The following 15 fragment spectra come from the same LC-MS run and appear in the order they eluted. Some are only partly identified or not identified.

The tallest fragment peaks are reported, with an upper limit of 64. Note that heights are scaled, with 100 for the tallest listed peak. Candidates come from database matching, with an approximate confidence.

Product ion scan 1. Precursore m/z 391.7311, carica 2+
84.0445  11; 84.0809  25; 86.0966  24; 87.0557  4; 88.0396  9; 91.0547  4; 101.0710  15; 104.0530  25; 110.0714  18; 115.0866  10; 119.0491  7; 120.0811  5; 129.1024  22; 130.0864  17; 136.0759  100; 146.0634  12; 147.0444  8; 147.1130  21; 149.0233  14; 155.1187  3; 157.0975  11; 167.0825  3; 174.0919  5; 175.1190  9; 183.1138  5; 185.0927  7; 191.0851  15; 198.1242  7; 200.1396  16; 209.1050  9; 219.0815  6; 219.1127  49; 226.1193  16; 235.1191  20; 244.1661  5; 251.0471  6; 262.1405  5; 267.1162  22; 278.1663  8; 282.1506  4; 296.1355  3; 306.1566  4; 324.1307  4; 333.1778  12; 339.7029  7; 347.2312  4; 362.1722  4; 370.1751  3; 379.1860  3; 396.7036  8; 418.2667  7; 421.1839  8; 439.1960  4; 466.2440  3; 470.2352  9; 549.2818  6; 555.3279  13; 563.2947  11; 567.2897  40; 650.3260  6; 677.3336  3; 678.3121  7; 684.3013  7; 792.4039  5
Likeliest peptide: NLHASLK (75%)
Assignments: y1 at 147.1130, y3 at 347.2312, y4 at 418.2667, y5 at 555.3279, y5²⁺ at 278.1663, y1-H2O at 129.1024, y1-NH3 at 130.0864, a1 at 87.0557, a2 at 200.1396, K-NH3 immonium at 84.0809, L/I immonium at 86.0966, H immonium at 110.0714

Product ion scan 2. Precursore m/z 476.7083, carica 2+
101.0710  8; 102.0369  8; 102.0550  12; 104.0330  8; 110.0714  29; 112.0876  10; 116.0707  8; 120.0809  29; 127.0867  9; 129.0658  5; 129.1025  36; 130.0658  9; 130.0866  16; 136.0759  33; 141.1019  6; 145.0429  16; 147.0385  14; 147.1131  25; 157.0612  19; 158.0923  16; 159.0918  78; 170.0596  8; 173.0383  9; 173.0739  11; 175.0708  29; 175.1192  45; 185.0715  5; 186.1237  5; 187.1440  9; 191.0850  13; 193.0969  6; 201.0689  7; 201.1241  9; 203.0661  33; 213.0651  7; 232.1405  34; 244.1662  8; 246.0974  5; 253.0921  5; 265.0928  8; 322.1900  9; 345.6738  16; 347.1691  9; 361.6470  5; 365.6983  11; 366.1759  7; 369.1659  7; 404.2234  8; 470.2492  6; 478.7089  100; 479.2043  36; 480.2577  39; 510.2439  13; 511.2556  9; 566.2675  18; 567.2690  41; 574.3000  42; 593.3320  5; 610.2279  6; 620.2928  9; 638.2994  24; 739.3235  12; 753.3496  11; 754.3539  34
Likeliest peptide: no confident match

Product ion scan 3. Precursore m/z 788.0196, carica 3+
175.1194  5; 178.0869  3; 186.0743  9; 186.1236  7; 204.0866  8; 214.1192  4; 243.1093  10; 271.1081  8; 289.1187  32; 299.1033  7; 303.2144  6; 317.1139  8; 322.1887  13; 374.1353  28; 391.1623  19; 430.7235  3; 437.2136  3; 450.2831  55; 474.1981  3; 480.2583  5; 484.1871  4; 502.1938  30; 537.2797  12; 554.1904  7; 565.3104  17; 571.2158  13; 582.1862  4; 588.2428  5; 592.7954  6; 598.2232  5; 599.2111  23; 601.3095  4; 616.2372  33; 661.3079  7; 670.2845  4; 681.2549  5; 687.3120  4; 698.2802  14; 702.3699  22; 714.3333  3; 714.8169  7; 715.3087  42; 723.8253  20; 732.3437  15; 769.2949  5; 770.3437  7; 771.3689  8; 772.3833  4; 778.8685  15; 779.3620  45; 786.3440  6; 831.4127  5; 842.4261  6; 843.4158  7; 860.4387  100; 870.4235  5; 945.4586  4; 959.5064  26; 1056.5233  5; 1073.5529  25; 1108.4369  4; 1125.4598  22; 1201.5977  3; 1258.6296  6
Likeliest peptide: none found

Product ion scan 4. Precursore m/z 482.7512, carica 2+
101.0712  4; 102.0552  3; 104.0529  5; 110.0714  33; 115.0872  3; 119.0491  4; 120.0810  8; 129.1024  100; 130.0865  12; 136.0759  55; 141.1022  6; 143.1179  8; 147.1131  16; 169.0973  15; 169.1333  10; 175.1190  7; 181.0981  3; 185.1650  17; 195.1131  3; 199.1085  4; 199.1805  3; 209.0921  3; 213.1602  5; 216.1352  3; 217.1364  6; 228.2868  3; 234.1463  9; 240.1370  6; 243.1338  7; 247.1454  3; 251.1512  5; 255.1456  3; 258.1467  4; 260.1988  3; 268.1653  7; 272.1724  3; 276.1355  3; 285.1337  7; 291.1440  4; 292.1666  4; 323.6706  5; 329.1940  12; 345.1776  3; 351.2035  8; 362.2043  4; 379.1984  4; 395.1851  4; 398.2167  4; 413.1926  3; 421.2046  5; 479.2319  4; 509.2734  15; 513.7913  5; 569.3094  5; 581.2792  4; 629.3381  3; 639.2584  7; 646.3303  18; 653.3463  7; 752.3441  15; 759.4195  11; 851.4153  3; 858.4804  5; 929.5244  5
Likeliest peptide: IVLC[+57.0215]GGSMK (90%)
Calculated monoisotopic mass: 963.4882 Da
Bond coverage: 5 of 8
Protein: Heat shock protein 70-14 (Hsp70-14, H9JAM9)
Assignments: y1 at 147.1131, y5 at 479.2319, y6 at 639.2584, y7 at 752.3441, y8 at 851.4153, b2 at 213.1602, y1-H2O at 129.1024, y1-NH3 at 130.0865, a2 at 185.1650, M immonium at 104.0529
Probable second peptide in the scan: YKEPAVIHFQSK, 3+, precursor 482.93. Ions: y2 at 234.1463, b2 at 292.1666, y3 at 362.2043, y4 at 509.2734, y5 at 646.3303, y6 at 759.4195, y7 at 858.4804, y8 at 929.5244

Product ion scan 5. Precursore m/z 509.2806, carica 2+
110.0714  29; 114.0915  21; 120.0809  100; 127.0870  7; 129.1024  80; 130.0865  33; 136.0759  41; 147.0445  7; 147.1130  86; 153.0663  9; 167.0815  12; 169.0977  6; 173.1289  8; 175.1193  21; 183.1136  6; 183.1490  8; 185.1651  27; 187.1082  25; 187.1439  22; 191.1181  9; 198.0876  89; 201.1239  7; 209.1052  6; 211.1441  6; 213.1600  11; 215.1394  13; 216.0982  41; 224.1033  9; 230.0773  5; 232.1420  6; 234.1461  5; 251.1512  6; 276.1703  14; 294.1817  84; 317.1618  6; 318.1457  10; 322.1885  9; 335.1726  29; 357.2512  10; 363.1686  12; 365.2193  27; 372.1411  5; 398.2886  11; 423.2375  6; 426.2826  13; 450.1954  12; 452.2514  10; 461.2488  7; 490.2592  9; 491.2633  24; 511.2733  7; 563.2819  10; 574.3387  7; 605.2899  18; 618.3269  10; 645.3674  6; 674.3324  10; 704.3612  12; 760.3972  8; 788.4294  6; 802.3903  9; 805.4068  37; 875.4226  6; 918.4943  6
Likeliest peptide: VLTVDEVSR (90%)
Calculated monoisotopic mass: 1016.5502 Da
Bond coverage: 6 of 8
Protein: Ankyrin repeat domain-containing protein (A0A8R2LXB9)
Assignments: y1 at 175.1193, y4 at 490.2592, y5 at 605.2899, y6 at 704.3612, y7 at 805.4068, y8 at 918.4943, b2 at 213.1600, a2 at 185.1651

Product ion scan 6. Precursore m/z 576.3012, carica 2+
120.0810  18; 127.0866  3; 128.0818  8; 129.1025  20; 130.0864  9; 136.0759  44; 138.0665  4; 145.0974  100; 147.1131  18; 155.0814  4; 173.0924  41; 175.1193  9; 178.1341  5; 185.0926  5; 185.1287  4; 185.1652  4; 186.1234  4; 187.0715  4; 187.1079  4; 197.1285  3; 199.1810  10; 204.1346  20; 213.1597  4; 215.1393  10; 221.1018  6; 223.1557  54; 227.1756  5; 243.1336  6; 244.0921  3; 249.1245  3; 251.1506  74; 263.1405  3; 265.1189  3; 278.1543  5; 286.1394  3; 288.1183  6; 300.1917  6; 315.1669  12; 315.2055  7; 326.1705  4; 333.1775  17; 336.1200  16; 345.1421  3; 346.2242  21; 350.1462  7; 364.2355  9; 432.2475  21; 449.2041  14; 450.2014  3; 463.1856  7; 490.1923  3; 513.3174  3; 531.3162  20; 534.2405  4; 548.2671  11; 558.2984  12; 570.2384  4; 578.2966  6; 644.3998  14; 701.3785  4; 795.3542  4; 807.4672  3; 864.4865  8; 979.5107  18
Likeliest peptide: TADGYIVVEGK (98%)
Calculated monoisotopic mass: 1150.5870 Da
Bond coverage: 9 of 10
Assignments: y1 at 147.1131, y2 at 204.1346, y3 at 333.1775, y4 at 432.2475, y5 at 531.3162, y6 at 644.3998, y7 at 807.4672, y8 at 864.4865, y9 at 979.5107, b2 at 173.0924, b3 at 288.1183, b4 at 345.1421, y1-H2O at 129.1025, y1-NH3 at 130.0864, y2-H2O at 186.1234, y2-NH3 at 187.1079, y3-H2O at 315.1669, b2-H2O at 155.0814, b5-H2O at 490.1923, a2 at 145.0974, int IV-CO at 185.1652, int AD at 187.0715, int IV at 213.1597, int ADG at 244.0921, int VEG at 286.1394, int DGY at 336.1200, int DGYI at 449.2041, Y immonium at 136.0759

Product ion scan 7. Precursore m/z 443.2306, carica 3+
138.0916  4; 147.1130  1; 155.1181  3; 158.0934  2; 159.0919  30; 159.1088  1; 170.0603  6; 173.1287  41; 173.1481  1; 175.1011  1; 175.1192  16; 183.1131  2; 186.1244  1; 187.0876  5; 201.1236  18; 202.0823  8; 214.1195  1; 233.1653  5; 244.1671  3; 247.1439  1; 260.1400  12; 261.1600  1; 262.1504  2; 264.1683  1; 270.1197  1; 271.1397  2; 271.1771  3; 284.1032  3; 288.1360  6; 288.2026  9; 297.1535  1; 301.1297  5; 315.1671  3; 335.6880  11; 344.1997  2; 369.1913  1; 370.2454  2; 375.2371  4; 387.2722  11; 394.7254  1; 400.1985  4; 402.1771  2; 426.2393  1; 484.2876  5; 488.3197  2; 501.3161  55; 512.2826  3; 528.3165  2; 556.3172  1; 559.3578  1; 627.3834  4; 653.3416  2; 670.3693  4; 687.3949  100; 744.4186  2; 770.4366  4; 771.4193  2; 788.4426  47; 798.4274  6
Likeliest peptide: no peptide assigned

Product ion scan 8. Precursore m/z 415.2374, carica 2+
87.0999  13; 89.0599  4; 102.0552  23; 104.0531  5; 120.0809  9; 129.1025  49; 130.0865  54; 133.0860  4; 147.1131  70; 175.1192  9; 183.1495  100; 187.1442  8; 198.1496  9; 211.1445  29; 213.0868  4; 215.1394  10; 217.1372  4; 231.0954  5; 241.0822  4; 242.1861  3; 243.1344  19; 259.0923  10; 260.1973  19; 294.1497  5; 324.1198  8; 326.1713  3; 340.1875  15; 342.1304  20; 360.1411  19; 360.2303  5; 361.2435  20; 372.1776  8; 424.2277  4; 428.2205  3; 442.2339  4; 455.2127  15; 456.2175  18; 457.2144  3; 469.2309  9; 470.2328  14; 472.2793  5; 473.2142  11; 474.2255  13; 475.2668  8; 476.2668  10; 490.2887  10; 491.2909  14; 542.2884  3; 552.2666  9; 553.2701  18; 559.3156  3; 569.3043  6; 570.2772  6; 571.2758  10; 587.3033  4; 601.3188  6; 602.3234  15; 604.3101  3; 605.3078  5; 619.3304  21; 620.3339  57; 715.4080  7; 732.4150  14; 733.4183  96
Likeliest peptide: no peptide assigned

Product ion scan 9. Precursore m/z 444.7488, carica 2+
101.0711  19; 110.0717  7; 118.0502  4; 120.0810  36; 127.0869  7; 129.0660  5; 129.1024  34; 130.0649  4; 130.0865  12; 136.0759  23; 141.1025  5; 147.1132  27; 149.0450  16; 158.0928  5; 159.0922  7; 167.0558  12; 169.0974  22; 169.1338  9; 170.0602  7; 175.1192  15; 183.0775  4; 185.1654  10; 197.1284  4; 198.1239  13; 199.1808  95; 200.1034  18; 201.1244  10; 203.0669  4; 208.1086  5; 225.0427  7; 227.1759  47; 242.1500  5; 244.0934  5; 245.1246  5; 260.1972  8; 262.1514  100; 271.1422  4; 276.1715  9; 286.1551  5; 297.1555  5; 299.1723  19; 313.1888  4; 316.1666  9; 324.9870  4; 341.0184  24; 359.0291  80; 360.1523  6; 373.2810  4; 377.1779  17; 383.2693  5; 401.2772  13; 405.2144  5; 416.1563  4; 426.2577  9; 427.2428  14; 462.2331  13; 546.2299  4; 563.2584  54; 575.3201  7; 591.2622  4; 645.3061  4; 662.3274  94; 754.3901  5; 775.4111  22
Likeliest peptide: LLVWDSR (98%)
Calculated monoisotopic mass: 887.4865 Da
Bond coverage: 6 of 6
Protein: Proteasomal ATPase-associated factor 1 (A0A8R2ANJ9)
Assignments: y1 at 175.1192, y2 at 262.1514, y3 at 377.1779, y4 at 563.2584, y5 at 662.3274, y6 at 775.4111, b2 at 227.1759, y1-NH3 at 158.0928, y2-NH3 at 245.1246, y3-NH3 at 360.1523, y4-NH3 at 546.2299, y5-NH3 at 645.3061, a2 at 199.1808, int DS at 203.0669, int VW at 286.1551, W immonium at 159.0922

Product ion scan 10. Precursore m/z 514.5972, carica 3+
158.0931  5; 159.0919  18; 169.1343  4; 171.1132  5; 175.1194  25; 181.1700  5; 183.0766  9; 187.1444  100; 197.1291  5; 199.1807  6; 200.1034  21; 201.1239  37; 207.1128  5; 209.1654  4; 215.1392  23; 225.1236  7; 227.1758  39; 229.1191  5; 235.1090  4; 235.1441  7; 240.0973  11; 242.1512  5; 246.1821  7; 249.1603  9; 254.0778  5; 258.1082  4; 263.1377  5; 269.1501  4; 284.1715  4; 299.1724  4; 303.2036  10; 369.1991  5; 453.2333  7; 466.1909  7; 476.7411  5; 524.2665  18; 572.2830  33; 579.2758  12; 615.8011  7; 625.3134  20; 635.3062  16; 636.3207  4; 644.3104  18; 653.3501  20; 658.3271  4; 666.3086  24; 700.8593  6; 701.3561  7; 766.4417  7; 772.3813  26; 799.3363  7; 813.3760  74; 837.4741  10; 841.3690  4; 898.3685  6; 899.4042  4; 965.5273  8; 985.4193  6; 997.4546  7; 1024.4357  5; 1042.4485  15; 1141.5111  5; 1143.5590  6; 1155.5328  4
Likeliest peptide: unknown
Seems to contain ions of: AQVYIQAIGNLGHR, 3+, precursor 513.95. Ions: y1 at 175.1194, b2 at 200.1034, b3 at 299.1724, y3 at 369.1991, y6 at 653.3501, y8 at 837.4741, y9 at 965.5273

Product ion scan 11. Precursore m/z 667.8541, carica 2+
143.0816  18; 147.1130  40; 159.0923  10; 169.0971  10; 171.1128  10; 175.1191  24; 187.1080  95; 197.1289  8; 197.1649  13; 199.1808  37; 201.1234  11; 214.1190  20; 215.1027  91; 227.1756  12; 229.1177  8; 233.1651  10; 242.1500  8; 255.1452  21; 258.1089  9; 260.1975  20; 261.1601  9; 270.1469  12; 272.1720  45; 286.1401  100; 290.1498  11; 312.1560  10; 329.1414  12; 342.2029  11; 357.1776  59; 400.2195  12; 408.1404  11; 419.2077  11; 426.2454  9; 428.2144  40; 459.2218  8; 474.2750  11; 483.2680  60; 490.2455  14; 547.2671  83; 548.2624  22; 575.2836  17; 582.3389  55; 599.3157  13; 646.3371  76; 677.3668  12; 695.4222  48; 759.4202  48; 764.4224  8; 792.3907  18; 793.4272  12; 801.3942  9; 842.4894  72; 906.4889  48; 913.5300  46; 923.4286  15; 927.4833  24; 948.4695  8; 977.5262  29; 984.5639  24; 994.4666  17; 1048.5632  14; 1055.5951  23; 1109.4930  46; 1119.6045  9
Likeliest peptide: no confident match

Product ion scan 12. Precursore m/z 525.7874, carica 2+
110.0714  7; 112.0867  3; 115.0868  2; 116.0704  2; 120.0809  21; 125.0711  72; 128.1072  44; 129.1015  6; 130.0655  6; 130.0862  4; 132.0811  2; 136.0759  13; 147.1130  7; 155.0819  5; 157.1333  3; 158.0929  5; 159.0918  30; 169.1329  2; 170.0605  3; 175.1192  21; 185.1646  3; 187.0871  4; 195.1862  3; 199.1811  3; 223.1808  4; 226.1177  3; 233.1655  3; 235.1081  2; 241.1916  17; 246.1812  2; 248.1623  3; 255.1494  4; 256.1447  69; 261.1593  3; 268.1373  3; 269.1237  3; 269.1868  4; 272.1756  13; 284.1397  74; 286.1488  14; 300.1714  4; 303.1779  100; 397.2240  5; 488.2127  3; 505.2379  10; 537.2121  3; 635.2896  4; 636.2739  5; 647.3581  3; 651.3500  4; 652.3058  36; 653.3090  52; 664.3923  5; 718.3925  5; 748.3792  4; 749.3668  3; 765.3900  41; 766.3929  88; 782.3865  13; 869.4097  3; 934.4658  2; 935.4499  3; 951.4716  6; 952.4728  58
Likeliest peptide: REDSFLKR (25%)
Assignments: y1 at 175.1192, b2 at 286.1488, b4 at 488.2127, b5 at 635.2896, y1-NH3 at 158.0929, b2-H2O at 268.1373, b2-NH3 at 269.1237, R-NH3 immonium at 112.0867, F immonium at 120.0809

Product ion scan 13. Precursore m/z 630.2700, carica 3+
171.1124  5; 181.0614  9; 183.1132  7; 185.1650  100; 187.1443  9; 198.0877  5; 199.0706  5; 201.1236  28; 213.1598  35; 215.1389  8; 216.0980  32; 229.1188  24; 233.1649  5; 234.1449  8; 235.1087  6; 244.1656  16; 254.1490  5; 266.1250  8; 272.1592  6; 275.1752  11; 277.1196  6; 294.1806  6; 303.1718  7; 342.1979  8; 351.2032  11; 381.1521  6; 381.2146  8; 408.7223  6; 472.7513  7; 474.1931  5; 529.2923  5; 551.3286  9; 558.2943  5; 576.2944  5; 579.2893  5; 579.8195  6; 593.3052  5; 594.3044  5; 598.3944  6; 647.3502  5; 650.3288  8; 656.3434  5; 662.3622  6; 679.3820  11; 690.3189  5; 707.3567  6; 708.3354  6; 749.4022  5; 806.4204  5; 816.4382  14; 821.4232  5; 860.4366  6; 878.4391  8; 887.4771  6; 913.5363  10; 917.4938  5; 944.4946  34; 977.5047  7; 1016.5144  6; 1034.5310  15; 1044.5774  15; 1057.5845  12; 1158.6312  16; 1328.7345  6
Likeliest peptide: no confident match
Seems to contain ions of: LVEVVGAHDLGVGITLGAHQSIGFK, 4+, precursor 630.10. Ions: b2 at 213.1598, y2 at 294.1806, y3 at 351.2032, y6 at 679.3820, y7 at 816.4382, y8 at 887.4771, y9 at 944.4946, y10 at 1057.5845, y11 at 1158.6312, y13 at 1328.7345

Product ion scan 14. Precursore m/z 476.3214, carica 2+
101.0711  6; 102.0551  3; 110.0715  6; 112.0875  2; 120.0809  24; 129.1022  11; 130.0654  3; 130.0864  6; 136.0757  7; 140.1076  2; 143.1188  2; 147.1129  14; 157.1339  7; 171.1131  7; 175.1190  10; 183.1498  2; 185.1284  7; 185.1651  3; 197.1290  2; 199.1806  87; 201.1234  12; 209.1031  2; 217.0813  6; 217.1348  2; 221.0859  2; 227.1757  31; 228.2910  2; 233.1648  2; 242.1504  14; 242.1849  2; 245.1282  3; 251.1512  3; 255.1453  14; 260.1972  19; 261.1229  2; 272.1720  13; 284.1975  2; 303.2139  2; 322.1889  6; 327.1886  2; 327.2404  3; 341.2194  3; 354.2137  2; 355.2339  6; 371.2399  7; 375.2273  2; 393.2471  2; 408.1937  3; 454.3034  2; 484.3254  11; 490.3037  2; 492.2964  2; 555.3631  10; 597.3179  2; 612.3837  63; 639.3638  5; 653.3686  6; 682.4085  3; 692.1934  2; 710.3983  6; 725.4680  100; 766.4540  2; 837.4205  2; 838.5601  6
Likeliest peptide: LILGALVPR (99%)
Calculated monoisotopic mass: 950.6277 Da
Bond coverage: 8 of 8
Protein: Epoxide hydrolase (jheh-lp1, C6KWM5)
Assignments: y1 at 175.1190, y2 at 272.1720, y3 at 371.2399, y4 at 484.3254, y5 at 555.3631, y6 at 612.3837, y7 at 725.4680, y8 at 838.5601, b2 at 227.1757, y2-NH3 at 255.1453, y3-NH3 at 354.2137, a2 at 199.1806, int LG-CO at 143.1188, int AL-CO at 157.1339, int LG at 171.1131, int AL at 185.1284, int VP at 197.1290, int LGA at 242.1504, int ILG at 284.1975, int GALV at 341.2194, int ILGA at 355.2339, R-NH3 immonium at 112.0875

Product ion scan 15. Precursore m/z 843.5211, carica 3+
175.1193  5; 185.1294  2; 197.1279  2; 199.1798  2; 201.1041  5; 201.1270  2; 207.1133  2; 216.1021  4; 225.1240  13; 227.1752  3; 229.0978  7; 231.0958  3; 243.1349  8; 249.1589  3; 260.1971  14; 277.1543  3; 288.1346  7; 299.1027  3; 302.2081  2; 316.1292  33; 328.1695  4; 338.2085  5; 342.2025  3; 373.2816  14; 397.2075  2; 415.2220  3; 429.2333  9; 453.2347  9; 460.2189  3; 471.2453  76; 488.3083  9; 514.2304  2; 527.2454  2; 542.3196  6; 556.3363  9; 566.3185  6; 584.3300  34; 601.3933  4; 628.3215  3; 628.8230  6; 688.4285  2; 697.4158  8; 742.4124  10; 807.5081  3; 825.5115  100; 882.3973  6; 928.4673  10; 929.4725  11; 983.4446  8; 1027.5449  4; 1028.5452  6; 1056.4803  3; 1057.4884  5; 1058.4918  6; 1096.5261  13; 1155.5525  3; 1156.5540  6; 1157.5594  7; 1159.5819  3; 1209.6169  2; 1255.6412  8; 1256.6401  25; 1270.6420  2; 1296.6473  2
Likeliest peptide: no reliable match
Seems to contain ions of: LYNSILTGDYDSAVR, 2+, precursor 843.93. Ions: y1 at 175.1193, b2 at 277.1543, y8 at 882.3973, y9 at 983.4446, y10 at 1096.5261, y11 at 1209.6169, y12 at 1296.6473

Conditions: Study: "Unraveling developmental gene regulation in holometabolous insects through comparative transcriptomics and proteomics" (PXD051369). Sample species: Bombyx mori. Experimental condition: material: whole animal; time: egg, freshly laid (white); stage: egg. Protein digestion was performed with trypsin. Note that the data were acquired on Orbitrap Exploris 480 with HCD fragmentation.